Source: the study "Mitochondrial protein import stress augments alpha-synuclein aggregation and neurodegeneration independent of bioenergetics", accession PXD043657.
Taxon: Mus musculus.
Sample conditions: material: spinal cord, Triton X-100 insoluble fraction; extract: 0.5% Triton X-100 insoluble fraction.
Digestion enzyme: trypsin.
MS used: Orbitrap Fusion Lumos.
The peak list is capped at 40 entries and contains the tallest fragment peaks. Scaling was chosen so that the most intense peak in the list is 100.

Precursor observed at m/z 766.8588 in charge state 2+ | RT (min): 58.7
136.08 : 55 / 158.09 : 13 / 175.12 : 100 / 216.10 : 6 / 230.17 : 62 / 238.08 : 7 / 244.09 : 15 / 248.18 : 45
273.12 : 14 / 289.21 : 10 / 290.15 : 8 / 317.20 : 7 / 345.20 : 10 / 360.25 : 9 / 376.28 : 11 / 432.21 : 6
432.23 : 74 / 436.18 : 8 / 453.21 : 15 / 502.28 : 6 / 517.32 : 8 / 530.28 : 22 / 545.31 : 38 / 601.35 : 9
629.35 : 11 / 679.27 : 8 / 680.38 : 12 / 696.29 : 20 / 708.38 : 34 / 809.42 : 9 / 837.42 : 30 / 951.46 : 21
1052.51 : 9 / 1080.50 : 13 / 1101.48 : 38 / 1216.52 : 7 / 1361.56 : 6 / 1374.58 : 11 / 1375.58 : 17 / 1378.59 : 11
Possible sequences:
#1 [+229.1629]-SDLYENEYDR - 0.99
Modified residues: a TMT 6/10/11-plex tag on the N-terminus
Precursor mass error: +2.4 ppm
Share of listed intensity explained: 78%
Bond coverage: 9 of 9
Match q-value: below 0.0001
Protein: Protein SON (Son, Q9QX47)
Protein positions: 1550-1559
Organism: Mus musculus
Residues the ladder does not order: none
Labelled peaks:
136.08 : 55 [imm Y] / 158.09 : 13 [y1-NH3+] / 175.12 : 100 [y1+] / 216.10 : 6 [EN-CO internal] / 230.17 : 62 [intact tag] / 238.08 : 7 [?] / 244.09 : 15 [EN internal] / 248.18 : 45 [?]
273.12 : 14 [y2-NH3+] / 289.21 : 10 [a1+] / 290.15 : 8 [y2+] / 317.20 : 7 [b1+] / 345.20 : 10 [?] / 360.25 : 9 [?] / 376.28 : 11 [?] / 432.21 : 6 [?]
432.23 : 74 [b2+] / 436.18 : 8 [y3-NH3+] / 453.21 : 15 [y3+] / 502.28 : 6 [?] / 517.32 : 8 [a3+] / 530.28 : 22 [?] / 545.31 : 38 [b3+] / 601.35 : 9 [?]
629.35 : 11 [?] / 679.27 : 8 [y5-NH3+] / 680.38 : 12 [a4+] / 696.29 : 20 [y5+] / 708.38 : 34 [b4+] / 809.42 : 9 [a5+] / 837.42 : 30 [b5+] / 951.46 : 21 [b6+]
1052.51 : 9 [a7+] / 1080.50 : 13 [b7+] / 1101.48 : 38 [y8+] / 1216.52 : 7 [y9+] / 1361.56 : 6 [?] / 1374.58 : 11 [?] / 1375.58 : 17 [?] / 1378.59 : 11 [?]